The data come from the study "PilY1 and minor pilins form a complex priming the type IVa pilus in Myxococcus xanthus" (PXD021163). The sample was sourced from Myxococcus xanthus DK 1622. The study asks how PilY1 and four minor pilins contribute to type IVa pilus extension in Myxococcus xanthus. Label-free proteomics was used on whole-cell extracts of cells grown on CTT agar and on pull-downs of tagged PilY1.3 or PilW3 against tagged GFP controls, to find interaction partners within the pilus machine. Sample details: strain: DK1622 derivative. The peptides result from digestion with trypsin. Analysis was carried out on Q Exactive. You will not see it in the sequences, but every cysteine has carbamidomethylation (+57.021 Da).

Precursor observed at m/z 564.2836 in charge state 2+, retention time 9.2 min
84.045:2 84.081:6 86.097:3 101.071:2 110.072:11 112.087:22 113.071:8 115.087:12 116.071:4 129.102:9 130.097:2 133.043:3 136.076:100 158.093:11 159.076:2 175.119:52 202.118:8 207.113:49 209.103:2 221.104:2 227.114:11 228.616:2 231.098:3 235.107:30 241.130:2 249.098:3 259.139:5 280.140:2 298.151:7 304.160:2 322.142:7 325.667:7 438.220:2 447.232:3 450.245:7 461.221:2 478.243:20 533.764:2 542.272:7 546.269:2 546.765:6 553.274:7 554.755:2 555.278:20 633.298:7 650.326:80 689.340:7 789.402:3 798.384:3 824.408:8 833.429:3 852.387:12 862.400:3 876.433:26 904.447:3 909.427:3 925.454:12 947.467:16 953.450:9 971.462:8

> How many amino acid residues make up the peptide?
The peptide has 10 residues.

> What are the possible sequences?
YASRPGGYTR, 0.99

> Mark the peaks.
* 175.119 = y1
* 553.274 = y5
* 650.326 = y6
* 325.667 = y6^2+
* 447.232 = y8^2+
* 235.107 = b2
* 322.142 = b3
* 478.243 = b4
* 689.340 = b7
* 953.450 = b9
* 158.093 = y1-17
* 259.139 = y2-17
* 633.298 = y6-17
* 789.402 = y7-17
* 876.433 = y8-17
* 947.467 = y9-17
* 461.221 = b4-17
* 207.113 = a2
* 450.245 = a4
* 925.454 = a9
* 555.278 = p-18^2+
* 159.076 = internal AS
* 112.087 = imm(R-17)
* 136.076 = imm(Y)

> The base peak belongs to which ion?
What appears at m/z 136.076 is imm(Y), namely the immonium ion of tyrosine.